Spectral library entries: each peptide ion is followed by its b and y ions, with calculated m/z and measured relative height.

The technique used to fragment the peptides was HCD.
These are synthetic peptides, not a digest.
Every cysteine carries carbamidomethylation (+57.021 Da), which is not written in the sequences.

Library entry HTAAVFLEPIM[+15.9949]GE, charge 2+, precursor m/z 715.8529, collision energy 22
148.06/2 "y1"
205.08/7 "y2"
239.11/2 "b2"
310.15/1 "b3"
352.12/35 "y3"
370.71/1 "b7 2+"
381.19/4 "b4"
435.23/2 "b8 2+"
465.20/2 "y4"
480.26/19 "b5"
483.76/6 "b9 2+"
540.30/8 "b10 2+"
562.25/100 "y5"
613.82/11 "b11 2+"
627.32/9 "b6"
642.33/3 "b12 2+"
691.30/14 "y6"
740.41/20 "b7"
804.38/4 "y7"
869.45/89 "b8"
951.45/8 "y8"
966.50/1 "b9"
1050.52/1 "y9"
1079.59/20 "b10"
1226.62/4 "b11"
1283.65/1 "b12"

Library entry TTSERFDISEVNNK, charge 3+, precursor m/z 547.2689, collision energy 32
131.08/3 "y2 2+"
147.11/25 "y1"
203.10/41 "b2"
261.16/11 "y2"
345.67/3 "y6 2+"
375.20/16 "y3"
419.19/6 "b7 2+"
474.27/19 "y4"
519.25/6 "b9 2+"
603.31/14 "y5"
611.31/8 "y10 2+"
675.84/8 "y11 2+"
690.34/29 "y6"
719.35/100 "y12 2+"
769.88/23 "y13 2+"
803.43/5 "y7"
837.37/19 "b7"

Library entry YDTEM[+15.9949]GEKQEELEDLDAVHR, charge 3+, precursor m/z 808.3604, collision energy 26
175.12/27 "y1"
241.65/5 "y4 2+"
279.10/28 "b2"
312.18/36 "y2"
355.70/10 "y6 2+"
380.15/10 "b3"
411.25/17 "y3"
413.21/21 "y7 2+"
477.74/19 "y8 2+"
482.28/47 "y4"
509.19/11 "b4"
534.28/22 "y9 2+"
597.31/83 "y5"
598.80/8 "y10 2+"
614.25/20 "b10 2+"
656.22/10 "b5"
678.77/57 "b11 2+"
710.39/44 "y6"
735.31/49 "b12 2+"
791.40/21 "y13 2+"
825.42/100 "y7"
842.29/8 "b7"
857.34/60 "b14 2+"
884.43/37 "y15 2+"
913.89/9 "b15 2+"
954.46/83 "y8"
957.95/32 "y16 2+"
971.40/22 "b16 2+"
1022.47/10 "y17 2+"
1067.55/33 "y9"
1072.99/28 "y18 2+"
1130.51/10 "y19 2+"
1227.48/7 "b10"
1356.53/22 "b11"
1469.61/6 "b12"

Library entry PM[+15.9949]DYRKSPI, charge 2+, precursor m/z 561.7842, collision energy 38
229.15/100 "y2"
245.10/9 "b2"
316.19/7 "y3"
360.12/10 "b3"
382.23/10 "y6 2+"
447.71/8 "b7 2+"
496.24/5 "b8 2+"
513.26/6 "y8 2+"
600.38/7 "y5"
763.45/72 "y6"
878.47/61 "y7"
894.41/12 "b7"
1025.51/21 "y8"

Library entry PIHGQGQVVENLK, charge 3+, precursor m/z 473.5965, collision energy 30
147.11/52 "y1"
174.61/5 "b3 2+"
211.14/17 "b2"
260.20/10 "y2"
267.15/5 "b5 2+"
295.66/15 "b6 2+"
301.68/7 "y5 2+"
348.20/8 "b3"
359.69/40 "b7 2+"
374.24/19 "y3"
405.22/7 "b4"
409.22/7 "b8 2+"
503.28/54 "y4"
533.28/15 "b5"
590.30/21 "b6"
602.35/100 "y5"
701.42/47 "y6"
718.36/56 "b7"
817.43/16 "b8"

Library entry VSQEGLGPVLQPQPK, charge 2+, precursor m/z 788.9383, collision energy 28
147.11/6 "y1"
187.11/3 "b2"
244.17/24 "y2"
315.17/4 "b3"
372.22/1 "y3"
444.21/11 "b4"
469.28/44 "y4"
482.28/4 "y9 2+"
501.23/7 "b5"
597.34/10 "y5"
614.31/11 "b6"
631.86/3 "y12 2+"
671.34/8 "b7"
695.89/6 "y13 2+"
710.42/15 "y6"
739.40/5 "y14 2+"
768.39/2 "b8"
809.49/3 "y7"
867.46/4 "b9"
906.54/52 "y8"
963.56/100 "y9"
980.54/4 "b10"
1076.65/12 "y10"
1108.60/5 "b11"
1133.67/35 "y11"
1262.71/14 "y12"
1333.71/3 "b13"

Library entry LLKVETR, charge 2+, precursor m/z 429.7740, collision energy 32
175.12/6 "y1"
227.18/9 "b2"
276.17/32 "y2"
316.69/47 "y5 2+"
355.27/1 "b3"
373.23/20 "y6 2+"
405.21/23 "y3"
454.34/4 "b4"
504.28/77 "y4"
583.38/1 "b5"
632.37/100 "y5"
745.46/17 "y6"